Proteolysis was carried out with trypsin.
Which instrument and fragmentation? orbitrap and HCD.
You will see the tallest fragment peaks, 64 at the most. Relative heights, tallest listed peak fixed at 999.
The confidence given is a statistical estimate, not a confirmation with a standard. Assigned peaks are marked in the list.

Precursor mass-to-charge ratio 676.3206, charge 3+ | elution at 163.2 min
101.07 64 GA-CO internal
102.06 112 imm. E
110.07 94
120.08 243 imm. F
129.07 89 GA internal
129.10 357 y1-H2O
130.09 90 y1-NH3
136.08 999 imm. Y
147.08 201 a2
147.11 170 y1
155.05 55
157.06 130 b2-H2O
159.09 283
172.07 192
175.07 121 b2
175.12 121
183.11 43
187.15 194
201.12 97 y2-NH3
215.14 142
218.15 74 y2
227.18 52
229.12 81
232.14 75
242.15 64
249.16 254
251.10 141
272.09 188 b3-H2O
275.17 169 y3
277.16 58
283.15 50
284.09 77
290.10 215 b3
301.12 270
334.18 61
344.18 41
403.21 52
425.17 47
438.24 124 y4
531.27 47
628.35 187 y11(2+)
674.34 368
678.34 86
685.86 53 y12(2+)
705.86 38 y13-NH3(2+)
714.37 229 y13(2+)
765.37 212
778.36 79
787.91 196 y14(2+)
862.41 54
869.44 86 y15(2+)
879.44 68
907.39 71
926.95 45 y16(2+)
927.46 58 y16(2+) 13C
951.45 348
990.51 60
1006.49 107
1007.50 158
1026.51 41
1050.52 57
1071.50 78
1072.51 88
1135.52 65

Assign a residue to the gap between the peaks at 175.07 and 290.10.
Here the gap is 115.03, a match for aspartate (D) with its residue mass of 115.03.

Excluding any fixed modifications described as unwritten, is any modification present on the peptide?
Affirmative: deamidation on N7.

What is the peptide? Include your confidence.
1. SSDYFGN[+0.9840]GRVTEFKYGAK 0.98